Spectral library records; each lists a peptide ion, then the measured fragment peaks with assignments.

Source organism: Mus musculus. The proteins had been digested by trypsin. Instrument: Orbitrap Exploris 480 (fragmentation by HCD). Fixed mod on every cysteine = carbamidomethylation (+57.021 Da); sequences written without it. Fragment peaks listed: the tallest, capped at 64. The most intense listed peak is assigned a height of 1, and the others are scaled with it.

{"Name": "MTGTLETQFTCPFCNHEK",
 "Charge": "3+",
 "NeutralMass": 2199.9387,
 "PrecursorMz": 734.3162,
 "productMz": [110.071, 112.076, 120.081, 129.102, 130.086, 133.043, 136.076, 147.113, 160.079, 169.134, 175.119, 197.128, 205.100, 213.087, 215.139, 226.119, 227.067, 230.113, 233.095, 234.145, 242.114, 242.150, 244.129, 254.149, 255.146, 272.171, 294.181, 316.114, 341.144, 359.157, 362.209, 387.151, 393.252, 413.212, 428.263, 466.209, 475.291, 527.257, 541.345, 654.428, 686.300, 687.289, 725.378, 782.490, 785.308, 834.355, 904.974, 914.377, 931.408, 945.553, 954.503, 970.432, 981.475, 1074.419, 1080.541, 1091.439, 1099.480, 1108.615, 1113.485, 1192.490, 1223.642, 1338.672, 1339.616, 1340.589],
 "I": [0.13, 0.10, 0.76, 0.58, 0.14, 0.23, 0.70, 0.24, 0.61, 0.17, 0.13, 0.30, 0.46, 0.10, 0.11, 0.10, 0.11, 0.17, 0.22, 0.13, 0.11, 0.11, 0.14, 0.13, 0.13, 0.26, 0.13, 0.50, 0.15, 0.19, 0.12, 0.26, 0.13, 0.12, 0.28, 0.14, 0.11, 0.12, 0.34, 0.26, 0.11, 0.22, 0.11, 0.37, 0.14, 0.13, 0.44, 0.13, 1.00, 0.39, 0.11, 0.13, 0.24, 0.10, 0.15, 0.32, 0.11, 0.23, 0.10, 0.31, 0.26, 0.36, 0.41, 0.18],
 "ion": ["immonium H", "", "immonium F", "y1-H2O", "y1-NH3", "immonium C(cam)", "", "y1", "", "", "", "", "a2", "", "", "", "", "", "b2", "", "", "", "", "", "", "", "", "", "int(ETQ-H2O)", "int(ETQ)", "", "", "", "y3", "", "y7^2+", "", "y4", "", "", "", "y5", "", "", "int(PFCNHE)", "y6", "", "y7-NH3", "y7", "", "", "", "", "y8-NH3", "", "y8", "", "", "", "y9", "", "", "", ""]}
Confidence: 99%

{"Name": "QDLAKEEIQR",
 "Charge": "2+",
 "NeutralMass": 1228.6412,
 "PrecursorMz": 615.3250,
 "productMz": [110.071, 129.102, 130.086, 136.075, 147.112, 157.133, 158.092, 172.071, 173.128, 175.119, 200.103, 200.140, 201.087, 201.123, 215.139, 226.121, 226.155, 228.135, 240.134, 242.150, 243.133, 244.095, 244.165, 252.108, 258.090, 268.140, 269.128, 280.169, 286.150, 304.177, 313.187, 322.189, 355.198, 371.176, 372.177, 373.211, 382.209, 399.235, 416.262, 416.705, 465.233, 483.735, 502.246, 511.263, 514.725, 523.237, 558.287, 569.251, 581.302, 582.766, 597.334, 598.335, 606.322, 606.817, 639.320, 674.351, 681.278, 794.367, 802.436, 815.336, 832.389, 873.484, 908.407, 1045.463],
 "I": [0.48, 0.50, 0.09, 0.11, 0.19, 0.07, 0.09, 0.08, 0.06, 0.60, 0.25, 0.05, 0.06, 0.06, 0.06, 0.07, 0.14, 0.05, 0.08, 0.11, 0.16, 0.06, 1.00, 0.09, 0.09, 0.05, 0.07, 0.08, 0.24, 0.07, 0.11, 0.08, 0.32, 0.05, 0.13, 0.10, 0.08, 0.28, 0.06, 0.06, 0.06, 0.18, 0.08, 0.07, 0.06, 0.20, 0.09, 0.06, 0.07, 0.25, 0.11, 0.24, 0.12, 0.13, 0.07, 0.11, 0.17, 0.18, 0.09, 0.07, 0.06, 0.07, 0.39, 0.06],
 "ion": ["", "", "", "", "", "", "y1-NH3", "", "", "y1", "", "", "", "", "", "", "", "", "", "", "", "b2", "", "", "", "", "", "", "y2-NH3", "", "", "", "", "", "", "", "", "y3-NH3", "y3", "", "", "", "", "", "", "", "", "", "", "", "", "", "precursor-H2O^2+", "precursor-NH3^2+", "", "y5", "", "", "y6", "", "", "y7", "", ""]}
Confidence: 99%